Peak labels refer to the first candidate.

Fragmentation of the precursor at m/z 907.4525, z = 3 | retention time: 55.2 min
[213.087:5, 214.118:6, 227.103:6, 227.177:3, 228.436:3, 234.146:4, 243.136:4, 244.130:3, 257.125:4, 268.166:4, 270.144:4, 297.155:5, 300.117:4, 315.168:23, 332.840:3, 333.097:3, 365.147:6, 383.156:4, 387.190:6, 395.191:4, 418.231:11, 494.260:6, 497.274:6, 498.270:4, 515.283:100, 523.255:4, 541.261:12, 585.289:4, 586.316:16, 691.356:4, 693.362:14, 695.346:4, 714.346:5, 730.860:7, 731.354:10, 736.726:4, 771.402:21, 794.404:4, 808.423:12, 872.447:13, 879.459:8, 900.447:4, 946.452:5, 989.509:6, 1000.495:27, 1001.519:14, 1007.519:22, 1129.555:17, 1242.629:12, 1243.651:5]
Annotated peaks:
int. PD	213.087
b3	214.118
int. PE	227.103
y2	234.146
int. LE	243.136
int. AAT	244.130
int. GQA	257.125
int. PAV	268.166
int. ATP	270.144
b4-H2O	297.155
int. PDS	300.117
b4	315.168
int. PEPA	395.191
y4	418.231
int. PEPAV	494.260
y5-H2O	497.274
y5	515.283
b6-H2O	523.255
b6	541.261
int. PDSTAL	585.289
y6	586.316
y8	771.402
b9	808.423
y9	872.447
b10	879.459
b11-H2O	989.509
b11	1007.519
y12	1129.555
y13	1242.629
Putative peptide: AAATPEPAVAQPDSTALEGATGQAPPSSK
Certainty: near certain
Other contenders: none found
Molecular formula: C115H186N32O44
Precursor mass error: +2.1 ppm
Matched intensity: 72%
Neutral mass: 2719.336 Da

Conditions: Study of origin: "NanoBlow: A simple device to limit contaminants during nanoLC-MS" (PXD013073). Organism: Mus musculus. Proteolysis: trypsin. Run on Q Exactive, fragmented with HCD.